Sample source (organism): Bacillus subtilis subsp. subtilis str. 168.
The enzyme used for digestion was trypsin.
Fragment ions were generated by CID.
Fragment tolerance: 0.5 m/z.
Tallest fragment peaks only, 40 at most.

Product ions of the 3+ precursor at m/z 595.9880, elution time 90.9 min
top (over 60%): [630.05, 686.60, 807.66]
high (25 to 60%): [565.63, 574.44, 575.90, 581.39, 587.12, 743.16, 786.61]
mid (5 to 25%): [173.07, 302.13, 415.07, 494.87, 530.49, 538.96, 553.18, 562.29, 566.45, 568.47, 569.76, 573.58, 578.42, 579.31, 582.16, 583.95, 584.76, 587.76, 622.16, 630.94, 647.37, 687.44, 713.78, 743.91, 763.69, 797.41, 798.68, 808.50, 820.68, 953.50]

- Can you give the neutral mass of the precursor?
  Taking the proton mass 1.00728 off the m/z and then multiplying by 3 gives 1784.942 Da.

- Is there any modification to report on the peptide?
  The answer is yes: carbamylation on the N-terminus.

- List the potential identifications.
  #1 (+43.01)-EEIIQAARAESERLK (0.85)
#2 other (0.15)

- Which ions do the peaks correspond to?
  [(494.87, "y8^2"), (530.49, "y9^2 +A"), (565.63, "y10^2 +A"), (630.05, "y11^2 +Q"), (686.60, "y12^2 +I"), (743.16, "y13^2 +I"), (807.66, "y14^2 +E"), (538.96, "y14^3"), (173.07, "b1 +(+43.01)-E"), (302.13, "b2 +E"), (415.07, "b3 +I"), (820.68, "b14^2"), (798.68, "y14-18^2 or b7")]

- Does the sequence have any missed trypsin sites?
  2 skipped, after R8 and R13.

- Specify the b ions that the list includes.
  b1, b2, b3 and b14.

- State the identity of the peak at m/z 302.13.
  The signal at m/z 302.13 is annotated b2: the first 2 residues (EE), charge 1+.

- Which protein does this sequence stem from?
  ATP synthase subunit b (atpF, P37814), residues 98 to 112.